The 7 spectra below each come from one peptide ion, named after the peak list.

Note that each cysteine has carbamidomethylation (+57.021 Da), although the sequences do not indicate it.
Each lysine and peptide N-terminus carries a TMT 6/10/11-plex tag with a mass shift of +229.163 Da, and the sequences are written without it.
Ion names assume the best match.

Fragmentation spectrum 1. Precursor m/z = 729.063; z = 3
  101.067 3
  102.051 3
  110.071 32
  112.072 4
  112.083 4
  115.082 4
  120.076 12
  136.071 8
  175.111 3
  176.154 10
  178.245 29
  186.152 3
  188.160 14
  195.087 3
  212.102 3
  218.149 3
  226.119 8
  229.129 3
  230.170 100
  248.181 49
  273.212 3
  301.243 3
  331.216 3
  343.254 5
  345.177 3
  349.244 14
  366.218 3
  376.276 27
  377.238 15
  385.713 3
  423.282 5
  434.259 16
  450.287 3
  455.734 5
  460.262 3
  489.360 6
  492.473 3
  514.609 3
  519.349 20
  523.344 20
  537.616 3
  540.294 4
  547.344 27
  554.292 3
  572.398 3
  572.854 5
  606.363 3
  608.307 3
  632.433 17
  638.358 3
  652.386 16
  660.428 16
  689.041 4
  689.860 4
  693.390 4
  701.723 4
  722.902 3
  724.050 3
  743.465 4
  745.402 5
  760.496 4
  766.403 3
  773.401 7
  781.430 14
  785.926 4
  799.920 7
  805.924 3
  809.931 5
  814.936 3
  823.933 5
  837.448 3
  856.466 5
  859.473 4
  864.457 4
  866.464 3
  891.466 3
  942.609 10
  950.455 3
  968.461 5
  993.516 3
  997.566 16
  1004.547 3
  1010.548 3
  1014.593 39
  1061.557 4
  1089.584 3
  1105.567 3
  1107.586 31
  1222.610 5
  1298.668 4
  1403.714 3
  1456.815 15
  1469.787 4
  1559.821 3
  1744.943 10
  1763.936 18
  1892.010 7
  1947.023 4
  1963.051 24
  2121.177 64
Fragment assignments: cleaved tag 230.170; a1 349.244; y1 376.276; b1 377.238; b2 434.259; a3 519.349; y2 523.344; b3 547.344; y7^2 554.292; a4 632.433; y3 652.386; b4 660.428; y9^2 689.860; b5-64 743.465; y4 781.430; y6-17 993.516; b7-64 1014.593; b7-17 1061.557; y7-18 1089.584; y7 1107.586; y8 1222.610; b11-64 1469.787; y13-64 1744.943
Leading candidate: FGIIM[Oxidation]RDPQTEEFK - 99%
Molecular formula: C93[13C]8H159N21[15N]2O28S | Explained intensity: 43% | Backbone bonds with an ion: 11 of 13 | Precursor neutral mass: 2184.167 Da

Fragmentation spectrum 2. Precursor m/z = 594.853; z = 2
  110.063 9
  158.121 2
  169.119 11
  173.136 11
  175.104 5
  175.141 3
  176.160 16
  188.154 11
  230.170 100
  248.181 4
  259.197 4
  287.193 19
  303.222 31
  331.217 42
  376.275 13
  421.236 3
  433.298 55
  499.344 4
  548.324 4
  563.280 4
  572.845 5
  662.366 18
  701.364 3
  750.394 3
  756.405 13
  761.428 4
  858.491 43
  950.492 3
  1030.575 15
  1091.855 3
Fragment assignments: cleaved tag 230.170; a1 303.222; b1 331.217; y1 376.275; y6-17^2 421.236; y2 433.298; a3 499.344; y3 548.324; y4 662.366; b5 756.405; y5 761.428; y6 858.491
Leading candidate: TPVNDGK - 99%
Molecular formula: C46[13C]8H91N11[15N]2O16 | Explained intensity: 71% | Backbone bonds with an ion: 6 of 6 | Precursor neutral mass: 1187.691 Da

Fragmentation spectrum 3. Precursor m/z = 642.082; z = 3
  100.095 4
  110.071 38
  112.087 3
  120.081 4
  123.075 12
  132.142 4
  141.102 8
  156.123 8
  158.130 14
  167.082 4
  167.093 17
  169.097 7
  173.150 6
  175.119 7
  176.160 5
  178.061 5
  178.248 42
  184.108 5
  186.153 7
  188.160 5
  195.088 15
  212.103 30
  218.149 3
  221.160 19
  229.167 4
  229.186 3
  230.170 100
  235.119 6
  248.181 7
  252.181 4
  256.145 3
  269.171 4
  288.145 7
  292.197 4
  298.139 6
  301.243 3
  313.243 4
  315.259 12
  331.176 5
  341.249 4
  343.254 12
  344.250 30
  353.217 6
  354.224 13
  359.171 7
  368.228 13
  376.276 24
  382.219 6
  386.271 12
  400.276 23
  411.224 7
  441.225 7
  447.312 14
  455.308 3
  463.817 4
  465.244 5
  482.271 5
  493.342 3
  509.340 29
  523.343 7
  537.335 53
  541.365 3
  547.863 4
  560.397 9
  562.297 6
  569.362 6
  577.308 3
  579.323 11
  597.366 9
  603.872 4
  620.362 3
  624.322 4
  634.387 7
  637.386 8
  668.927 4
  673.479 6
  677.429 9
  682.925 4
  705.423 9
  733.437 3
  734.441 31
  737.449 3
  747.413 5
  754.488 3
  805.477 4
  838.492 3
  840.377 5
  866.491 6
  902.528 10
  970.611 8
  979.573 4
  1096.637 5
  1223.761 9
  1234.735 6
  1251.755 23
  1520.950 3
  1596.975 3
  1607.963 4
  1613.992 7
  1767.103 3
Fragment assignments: immonium R-17 112.087; cleaved tag 230.170; y1 376.276; b1 386.271; y2 447.312; y3 560.397; b3 597.366; y4 673.479; b8^2 682.925; y7 970.611; a7 1223.761; b7-17 1234.735; b7 1251.755; y10-18 1520.950
Leading candidate: RPNKPAELIAK - 90%
Molecular formula: C79[13C]12H157N20[15N]3O21 | Explained intensity: 23% | Backbone bonds with an ion: 7 of 10 | Precursor neutral mass: 1923.224 Da

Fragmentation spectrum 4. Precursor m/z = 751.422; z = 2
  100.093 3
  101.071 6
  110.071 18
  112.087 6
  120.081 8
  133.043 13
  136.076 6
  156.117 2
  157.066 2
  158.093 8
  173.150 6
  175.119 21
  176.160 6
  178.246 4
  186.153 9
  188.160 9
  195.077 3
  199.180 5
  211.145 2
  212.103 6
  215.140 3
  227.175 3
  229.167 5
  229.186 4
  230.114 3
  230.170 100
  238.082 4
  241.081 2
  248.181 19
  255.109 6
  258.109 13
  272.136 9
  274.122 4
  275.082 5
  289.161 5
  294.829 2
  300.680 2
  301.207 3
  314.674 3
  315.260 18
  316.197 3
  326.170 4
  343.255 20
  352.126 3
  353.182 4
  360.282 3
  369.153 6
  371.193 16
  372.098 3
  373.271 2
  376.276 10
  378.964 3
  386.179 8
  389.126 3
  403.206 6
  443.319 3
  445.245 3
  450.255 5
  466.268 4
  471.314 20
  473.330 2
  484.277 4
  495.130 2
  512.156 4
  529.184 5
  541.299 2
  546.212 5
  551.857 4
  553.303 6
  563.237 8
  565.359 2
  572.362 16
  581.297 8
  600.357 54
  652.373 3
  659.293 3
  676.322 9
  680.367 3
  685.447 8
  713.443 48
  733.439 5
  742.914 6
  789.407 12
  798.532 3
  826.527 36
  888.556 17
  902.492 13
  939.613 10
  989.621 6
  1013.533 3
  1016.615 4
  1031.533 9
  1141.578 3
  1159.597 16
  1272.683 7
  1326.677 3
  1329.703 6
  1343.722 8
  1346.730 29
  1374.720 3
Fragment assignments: immonium Q 101.071; immonium R-17 112.087; immonium C(cam) 133.043; y1-17 158.093; y1 175.119; int(LL-28) 199.180; int(LL) 227.175; int(QE-28) 230.114; cleaved tag 230.170; int(QE) 258.109; y2-17 272.136; int(LC) 274.122; int(CN) 275.082; y2 289.161; a1 315.260; b1 343.255; int(QEL-18) 353.182; int(QEL) 371.193; y3-17 386.179; int(CNN) 389.126; y3 403.206; a2 443.319; b2 471.314; int(QELL) 484.277; y4-17 546.212; y4 563.237; a3 572.362; b3 600.357; y5-17 659.293; y5 676.322; a4 685.447; b4 713.443; precursor-17^2 742.914; y6 789.407; a5 798.532; b5 826.527; y7 902.492; b6 939.613; y8-18 1013.533; y8 1031.533; y9-18 1141.578; y9 1159.597
Leading candidate: LQELLLCNNR - 99%
Molecular formula: C61[13C]4H113N18[15N]O19S | Explained intensity: 64% | Backbone bonds with an ion: 9 of 9 | Precursor neutral mass: 1500.829 Da

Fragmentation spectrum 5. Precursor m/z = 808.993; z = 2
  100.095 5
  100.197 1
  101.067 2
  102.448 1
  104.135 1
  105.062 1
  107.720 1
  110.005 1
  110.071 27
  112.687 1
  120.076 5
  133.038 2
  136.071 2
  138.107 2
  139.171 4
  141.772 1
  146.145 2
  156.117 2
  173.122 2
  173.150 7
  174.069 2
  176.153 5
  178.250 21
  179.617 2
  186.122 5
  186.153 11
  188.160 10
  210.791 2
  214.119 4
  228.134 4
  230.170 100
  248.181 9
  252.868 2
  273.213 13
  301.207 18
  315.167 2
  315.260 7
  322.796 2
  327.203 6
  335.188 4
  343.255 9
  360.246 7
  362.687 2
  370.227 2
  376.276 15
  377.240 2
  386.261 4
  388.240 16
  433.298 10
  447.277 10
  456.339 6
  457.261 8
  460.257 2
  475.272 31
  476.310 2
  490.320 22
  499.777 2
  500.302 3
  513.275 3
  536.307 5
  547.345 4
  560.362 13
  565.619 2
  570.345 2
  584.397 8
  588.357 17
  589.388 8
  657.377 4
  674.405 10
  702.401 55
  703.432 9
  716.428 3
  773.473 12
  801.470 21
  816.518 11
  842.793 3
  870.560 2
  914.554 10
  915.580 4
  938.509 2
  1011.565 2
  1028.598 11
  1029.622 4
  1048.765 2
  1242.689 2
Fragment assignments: int(NV) 214.119; int(LN) 228.134; cleaved tag 230.170; a1 273.213; b1 301.207; int(SLN) 315.167; int(LNV) 327.203; a2 360.246; b2-18 370.227; y1 376.276; b2 388.240; y2 433.298; a3 447.277; b3-18 457.261; b3 475.272; y3 490.320; a4 560.362; b4-18 570.345; b4 588.357; y4 589.388; a5 674.405; b5 702.401; y5 703.432; a6 773.473; b6 801.470; y6 816.518; b7 914.554; y7 915.580; b8-17 1011.565; b8 1028.598; y8 1029.622
Leading candidate: ASSLNVLNVGGK - 99%
Molecular formula: C65[13C]8H127N17[15N]2O21 | Explained intensity: 67% | Backbone bonds with an ion: 11 of 11 | Precursor neutral mass: 1615.971 Da

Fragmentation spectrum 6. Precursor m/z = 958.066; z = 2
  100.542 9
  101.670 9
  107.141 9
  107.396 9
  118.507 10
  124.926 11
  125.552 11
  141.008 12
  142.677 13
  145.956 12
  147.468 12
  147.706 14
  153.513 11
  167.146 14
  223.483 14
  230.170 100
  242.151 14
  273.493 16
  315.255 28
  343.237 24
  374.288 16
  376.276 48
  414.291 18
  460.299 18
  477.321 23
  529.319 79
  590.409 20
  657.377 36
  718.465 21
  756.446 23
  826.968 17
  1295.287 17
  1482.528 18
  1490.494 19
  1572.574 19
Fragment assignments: cleaved tag 230.170; int(IQ) 242.151; a1 315.255; y1 376.276; b2 414.291; y2-17 460.299; y2 477.321; b3 529.319; y3 590.409; b4 657.377; y4 718.465; b5 756.446
Leading candidate: LADQVAEIQQLTK - 99%
Molecular formula: C79[13C]8H149N19[15N]2O26 | Explained intensity: 58% | Backbone bonds with an ion: 8 of 12 | Precursor neutral mass: 1914.117 Da

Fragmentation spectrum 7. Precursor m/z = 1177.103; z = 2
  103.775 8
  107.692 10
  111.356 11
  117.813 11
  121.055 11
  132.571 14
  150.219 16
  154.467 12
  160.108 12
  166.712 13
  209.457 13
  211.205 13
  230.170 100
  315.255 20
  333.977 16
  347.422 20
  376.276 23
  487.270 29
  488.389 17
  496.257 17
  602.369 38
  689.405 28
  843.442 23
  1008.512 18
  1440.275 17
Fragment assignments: cleaved tag 230.170; y1 376.276; b2 487.270; y3 602.369; y4 689.405; b5 843.442
Leading candidate: EQLQDM[Oxidation]GLEDLFSPEK - 90%
Molecular formula: C97[13C]8H167N21[15N]2O35S | Explained intensity: 47% | Backbone bonds with an ion: 5 of 15 | Precursor neutral mass: 2352.191 Da

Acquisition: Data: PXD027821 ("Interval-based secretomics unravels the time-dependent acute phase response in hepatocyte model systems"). The origin of the sample is Homo sapiens. Digested with trypsin. Instrument: Q Exactive.